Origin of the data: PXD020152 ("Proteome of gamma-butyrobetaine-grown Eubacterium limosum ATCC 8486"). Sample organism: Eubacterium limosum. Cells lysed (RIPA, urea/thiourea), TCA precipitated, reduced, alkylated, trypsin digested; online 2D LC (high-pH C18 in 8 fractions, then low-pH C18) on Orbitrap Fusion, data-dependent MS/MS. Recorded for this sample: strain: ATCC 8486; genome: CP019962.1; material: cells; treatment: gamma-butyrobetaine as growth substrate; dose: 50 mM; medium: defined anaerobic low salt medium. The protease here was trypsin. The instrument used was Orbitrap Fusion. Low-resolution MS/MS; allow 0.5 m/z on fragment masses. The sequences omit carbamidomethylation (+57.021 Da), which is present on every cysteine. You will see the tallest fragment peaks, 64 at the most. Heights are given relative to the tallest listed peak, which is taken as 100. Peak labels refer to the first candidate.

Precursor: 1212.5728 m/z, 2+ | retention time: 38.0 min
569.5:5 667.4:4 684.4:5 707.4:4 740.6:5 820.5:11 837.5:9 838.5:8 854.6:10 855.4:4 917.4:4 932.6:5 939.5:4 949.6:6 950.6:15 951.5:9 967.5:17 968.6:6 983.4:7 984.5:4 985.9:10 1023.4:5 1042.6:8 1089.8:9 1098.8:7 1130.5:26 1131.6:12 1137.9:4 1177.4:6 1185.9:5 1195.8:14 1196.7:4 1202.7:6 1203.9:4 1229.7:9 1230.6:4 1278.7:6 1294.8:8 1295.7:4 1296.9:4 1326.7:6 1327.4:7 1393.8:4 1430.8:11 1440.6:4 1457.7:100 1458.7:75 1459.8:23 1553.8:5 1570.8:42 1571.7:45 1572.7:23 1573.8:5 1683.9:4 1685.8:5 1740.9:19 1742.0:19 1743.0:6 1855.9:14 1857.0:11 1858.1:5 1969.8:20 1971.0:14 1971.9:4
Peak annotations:
569.5 → b5
667.4 → b6-NH3
684.4 → b6
740.6 → y6
837.5 → b8-NH3
854.6 → b8 or y7
939.5 → a9
949.6 → b9-H2O
950.6 → b9-NH3
951.5 → b9-NH3 13C
967.5 → b9
968.6 → b9 13C
983.4 → y8
984.5 → y8 13C
985.9 → y17 2+
1089.8 → y19-H2O 2+
1098.8 → y19 2+
1130.5 → y9
1131.6 → y9 13C
1195.8 → b11
1196.7 → b11 13C
1229.7 → y10
1230.6 → y10 13C
1294.8 → b12
1295.7 → b12 13C
1440.6 → y12-NH3
1457.7 → y12
1458.7 → y12 13C
1570.8 → y13
1571.7 → y13 13C
1683.9 → y14
1740.9 → y15
1742.0 → y15 13C
1855.9 → y16
1857.0 → y16 13C
1969.8 → y17
1971.0 → y17 13C
Peptide: NNLINN[+0.9840]GILPMVFENEADYDK
Assignment confidence: confident
Theoretical neutral mass: 2423.1315 Da
Precursor error: -0.2 ppm
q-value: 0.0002